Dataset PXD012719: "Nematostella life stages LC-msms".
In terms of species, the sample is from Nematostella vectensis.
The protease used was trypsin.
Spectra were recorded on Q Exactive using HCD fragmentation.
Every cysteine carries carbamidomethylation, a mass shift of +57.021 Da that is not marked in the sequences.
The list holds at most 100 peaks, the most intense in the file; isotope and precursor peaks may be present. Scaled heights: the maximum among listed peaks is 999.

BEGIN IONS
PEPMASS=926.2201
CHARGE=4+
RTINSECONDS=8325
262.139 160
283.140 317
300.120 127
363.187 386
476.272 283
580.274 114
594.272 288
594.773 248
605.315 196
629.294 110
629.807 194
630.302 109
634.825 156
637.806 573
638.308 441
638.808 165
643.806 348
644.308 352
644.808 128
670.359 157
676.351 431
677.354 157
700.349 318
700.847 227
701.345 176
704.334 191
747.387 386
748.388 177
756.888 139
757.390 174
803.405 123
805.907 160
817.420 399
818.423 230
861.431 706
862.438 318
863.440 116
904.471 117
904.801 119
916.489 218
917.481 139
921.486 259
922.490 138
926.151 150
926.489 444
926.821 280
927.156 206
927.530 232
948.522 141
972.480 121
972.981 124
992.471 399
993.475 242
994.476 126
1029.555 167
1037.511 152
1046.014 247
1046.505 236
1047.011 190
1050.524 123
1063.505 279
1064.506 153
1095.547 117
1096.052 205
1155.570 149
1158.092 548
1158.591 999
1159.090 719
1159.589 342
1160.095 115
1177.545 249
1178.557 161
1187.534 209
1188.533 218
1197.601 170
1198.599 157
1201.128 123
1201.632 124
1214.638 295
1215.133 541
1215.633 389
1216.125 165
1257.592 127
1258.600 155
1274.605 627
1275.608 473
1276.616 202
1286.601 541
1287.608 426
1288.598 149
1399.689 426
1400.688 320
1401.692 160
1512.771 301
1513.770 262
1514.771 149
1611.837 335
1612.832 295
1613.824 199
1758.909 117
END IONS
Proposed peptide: MLNEDELRDAVLLVFANKQDLPNAMNAAEITDK (confidence 0.99)
Modified residues: none | Chemical formula: C159H261N43O54S2 | Monoisotopic mass: 3700.8440 Da | Mass error: +2.0 ppm | Share of listed intensity explained: 74% | Cleavages seen: 18 of 32 | Protein: ADP-ribosylation factor (NEMVEDRAFT_v1g242285, A7S214) | Location: 110-142 | Taxon: Nematostella vectensis | Measured neutral mass: 3700.851 Da
Identified fragments: 262.139 [y(2)], 283.140 [int. PNA], 363.187 [y(3)], 476.272 [y(4)], 580.274 [y(11)-18^2], 594.272 [b(10)^2], 594.773 [b(10)^2 iso1], 605.315 [y(5)], 629.294 [y(12)-17^2], 637.806 [y(12)^2], 638.308 [y(12)^2 iso1], 638.808 [y(12)^2 iso2], 643.806 [b(11)^2], 644.308 [b(11)^2 iso1], 644.808 [b(11)^2 iso2], 676.351 [y(6)], 677.354 [y(6) iso1], 700.349 [b(12)^2], 700.847 [b(12)^2 iso1], 701.345 [b(12)^2 iso2], 747.387 [y(7)], 748.388 [y(7) iso1], 756.888 [b(13)^2], 757.390 [b(13)^2 iso1], 861.431 [y(8)], 862.438 [y(8) iso1], 863.440 [y(8) iso2], 992.471 [y(9)], 993.475 [y(9) iso1], 994.476 [y(9) iso2], 1046.014 [y(19)^2], 1063.505 [y(10)], 1064.506 [y(10) iso1], 1095.547 [y(20)^2], 1096.052 [y(20)^2 iso1], 1158.092 [b(20)^2], 1158.591 [b(20)^2 iso1], 1159.090 [b(20)^2 iso2], 1159.589 [b(20)^2 iso3], 1177.545 [y(11)], 1178.557 [y(11) iso1], 1187.534 [b(10)], 1188.533 [b(10) iso1], 1214.638 [b(21)^2], 1215.133 [b(21)^2 iso1], 1215.633 [b(21)^2 iso2], 1216.125 [b(21)^2 iso3], 1274.605 [y(12)], 1275.608 [y(12) iso1], 1276.616 [y(12) iso2], 1286.601 [b(11)], 1287.608 [b(11) iso1], 1399.689 [b(12)], 1400.688 [b(12) iso1], 1401.692 [b(12) iso2], 1512.771 [b(13)], 1513.770 [b(13) iso1], 1514.771 [b(13) iso2], 1611.837 [b(14)], 1612.832 [b(14) iso1], 1613.824 [b(14) iso2], 1758.909 [b(15)]